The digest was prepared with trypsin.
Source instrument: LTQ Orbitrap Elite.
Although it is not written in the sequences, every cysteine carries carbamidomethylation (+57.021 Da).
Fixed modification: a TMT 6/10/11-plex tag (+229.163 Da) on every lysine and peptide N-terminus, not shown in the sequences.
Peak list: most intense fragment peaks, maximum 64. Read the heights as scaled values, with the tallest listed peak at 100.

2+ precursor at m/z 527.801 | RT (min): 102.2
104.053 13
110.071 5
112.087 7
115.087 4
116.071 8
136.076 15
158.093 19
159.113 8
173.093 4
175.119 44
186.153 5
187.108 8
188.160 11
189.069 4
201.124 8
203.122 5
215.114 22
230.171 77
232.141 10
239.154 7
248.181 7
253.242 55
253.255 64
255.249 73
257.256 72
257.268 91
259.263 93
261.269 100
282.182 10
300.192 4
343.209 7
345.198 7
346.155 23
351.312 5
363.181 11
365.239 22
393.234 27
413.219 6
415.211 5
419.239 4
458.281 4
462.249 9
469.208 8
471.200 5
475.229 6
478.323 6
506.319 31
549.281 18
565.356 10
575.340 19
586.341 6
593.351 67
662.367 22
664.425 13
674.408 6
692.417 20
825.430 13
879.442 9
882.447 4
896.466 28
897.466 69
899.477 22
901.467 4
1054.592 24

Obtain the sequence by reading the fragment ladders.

A neutral mass of 1053.587 Da follows from the precursor at m/z 527.801 with charge 2+.

With water plus a proton (19.018) as the starting point, the y ladder from the C-terminus reads:
y1 175.119: +156.101 = R
y2 232.141: +57.022 = G
y3 363.181: +131.040 = M
y4 462.249: +99.068 = V
y5 549.281: +87.032 = S
y6 662.367: +113.086 = L/I
Step from the final y ion to the whole peptide (MH+): 392.23 = Y with the terminal +229.16

b series | from N-terminus | start H+ (1.007):
b1 393.234: +392.227 = Y with the terminal +229.16
b2 506.319: +113.085 = L/I
b3 593.351: +87.032 = S
b4 692.417: +99.066 = V
From the last b ion up to MH+ less water: 344.17 = an unassigned stretch

Peptide: YLSVMGR | calculated mass: 1053.584 Da. Telling L from I takes more than these masses.

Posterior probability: 99%
Labelled peaks: [(104.053, "Imm-M"), (112.087, "Imm-R-17"), (136.076, "Imm-Y"), (158.093, "y1-17"), (175.119, "y1"), (215.114, "y2-17"), (230.171, "whole tag"), (232.141, "y2"), (282.182, "int(LSV-18)"), (300.192, "int(LSV)"), (346.155, "y3-17"), (363.181, "y3"), (365.239, "a1"), (393.234, "b1"), (462.249, "y4"), (478.323, "a2"), (506.319, "b2"), (549.281, "y5"), (565.356, "a3"), (575.340, "b3-18"), (593.351, "b3"), (662.367, "y6"), (664.425, "a4"), (674.408, "b4-18"), (692.417, "b4"), (1054.592, "p")]